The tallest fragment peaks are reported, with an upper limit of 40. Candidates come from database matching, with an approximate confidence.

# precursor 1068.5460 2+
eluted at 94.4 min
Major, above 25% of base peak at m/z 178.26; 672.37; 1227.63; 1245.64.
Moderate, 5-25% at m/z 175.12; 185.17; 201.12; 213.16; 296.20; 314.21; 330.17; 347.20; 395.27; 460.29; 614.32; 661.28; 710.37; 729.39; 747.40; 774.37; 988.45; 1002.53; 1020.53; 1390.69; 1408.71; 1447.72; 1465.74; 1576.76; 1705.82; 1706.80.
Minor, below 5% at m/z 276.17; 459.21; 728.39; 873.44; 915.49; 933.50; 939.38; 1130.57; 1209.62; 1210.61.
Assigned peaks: 175.12 = y1, 276.17 = y2, 347.20 = y3, 460.29 = y4, 747.40 = y7, 933.50 = y9, 1020.53 = y10, 1245.64 = y12, 1408.71 = y13, 1465.74 = y14, 213.16 = b2, 314.21 = b3, 728.39 = b7, 672.37 = y6-H2O, 729.39 = y7-H2O, 915.49 = y9-H2O, 1002.53 = y10-H2O, 1130.57 = y11-H2O, 1227.63 = y12-H2O, 614.32 = y12-H2O^2, 1390.69 = y13-H2O, 1447.72 = y14-H2O, 1576.76 = y15-H2O, 1706.80 = y16-NH3, 296.20 = b3-H2O, 395.27 = b4-H2O, 710.37 = b7-H2O, 873.44 = b8-H2O, 185.17 = a2, 201.12 = int VT, 330.17 = int TVE, 459.21 = int TVEE
Candidates: {"LVTVEEGYPQSSVGTEIATR": "99%"}
Modifications: none | Elemental formula: C92H150N24O34 | Precursor mass error: +1.3 ppm | Share of listed intensity explained: 79% | Bond coverage: 12 of 19 | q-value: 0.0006

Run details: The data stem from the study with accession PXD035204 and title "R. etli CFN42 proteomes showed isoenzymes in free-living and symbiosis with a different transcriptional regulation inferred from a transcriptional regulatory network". Source species: Rhizobium etli CFN 42. Comparative proteomics of Rhizobium etli CFN42 grown free-living for 6 h in ammonium-succinate minimal medium versus bacteroids isolated from Phaseolus vulgaris nodules at 18 days post-inoculation. Protein profiles were used to identify condition-specific isoenzymes and to infer transcriptional regulatory networks for each state. Experimental condition: strain: CFN42; material: free-living cells; setting: free-living culture; time: 6 h growth; medium: minimal medium with ammonium chloride and succinate. The protein sample was treated with trypsin for digestion. For these measurements the instrument was LTQ and fragmentation was done by HCD.